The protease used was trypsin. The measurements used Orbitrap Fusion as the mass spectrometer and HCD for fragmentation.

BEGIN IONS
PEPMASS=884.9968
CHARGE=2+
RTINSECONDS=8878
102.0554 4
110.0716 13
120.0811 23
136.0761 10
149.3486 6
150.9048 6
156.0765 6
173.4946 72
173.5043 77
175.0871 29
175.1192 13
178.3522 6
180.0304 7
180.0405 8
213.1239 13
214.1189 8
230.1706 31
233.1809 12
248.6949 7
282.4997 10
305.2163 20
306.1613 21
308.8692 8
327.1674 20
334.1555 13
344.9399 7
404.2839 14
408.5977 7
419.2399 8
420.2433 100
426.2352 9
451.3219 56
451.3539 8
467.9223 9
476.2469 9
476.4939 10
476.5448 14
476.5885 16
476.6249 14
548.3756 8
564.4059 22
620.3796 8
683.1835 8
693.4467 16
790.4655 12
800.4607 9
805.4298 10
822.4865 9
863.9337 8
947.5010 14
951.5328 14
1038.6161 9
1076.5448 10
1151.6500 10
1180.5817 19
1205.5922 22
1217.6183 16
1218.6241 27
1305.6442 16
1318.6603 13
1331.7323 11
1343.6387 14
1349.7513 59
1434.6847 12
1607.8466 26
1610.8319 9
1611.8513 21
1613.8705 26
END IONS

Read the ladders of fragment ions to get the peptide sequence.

The precursor appears at m/z 884.9968 with charge 2+; its neutral mass is 1767.979 Da.

In the y series, reading runs from the C-terminus and begins at water plus a proton (19.018):
y1 451.3219: +432.3041 = K(+304.21)
y2 564.4059: +113.0840 = L/I
y3 693.4467: +129.0408 = E
y4 822.4865: +129.0398 = E
y5 951.5328: +129.0463 = E
y7 1151.6500: +200.1172 = a gap that may be L/I + S, or T + V (this step gives no order)
y9 1349.7513: +198.1013 = a gap that may be P + T (this step gives no order)
Delta mass, final y ion to intact peptide (MH+): 419.24 = D with the terminal +304.21

b-ion series, N-terminus onward, starting at 1.007 (a proton):
b1 420.2433: +419.2360 = D with the terminal +304.21
b? 947.5010: +527.2577 = a gap of unknown composition
b? 1076.5448: +129.0438 = E
b? 1205.5922: +129.0474 = E
b? 1318.6603: +113.0681 = L/I
Spacing between the final b ion and MH+ minus water: 432.32 = K(+304.21)

Partial sequence: (tmtpro)-D(198.1013 Da)(200.1172 Da)EEELK(tmtpro). Any L could be I.

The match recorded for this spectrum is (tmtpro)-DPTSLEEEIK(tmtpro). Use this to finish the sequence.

198.1013 Da is PT, whose residues add up to 198.100.
200.1172 Da is SL, whose residues add up to 200.116.
Total: 1767.975 Da calculated, 1767.979 Da from the precursor.

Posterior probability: 99%
Peak assignments: 102.0554 (immonium E), 305.2163 (intact tag), 420.2433 (b_1+), 451.3219 (y_1+), 564.4059 (y_2+), 693.4467 (y_3+), 822.4865 (y_4+), 947.5010 (b_6+), 951.5328 (y_5+), 1076.5448 (b_7+), 1151.6500 (y_7+), 1205.5922 (b_8+), 1318.6603 (b_9+), 1331.7323 (y_9-H2O+), 1349.7513 (y_9+)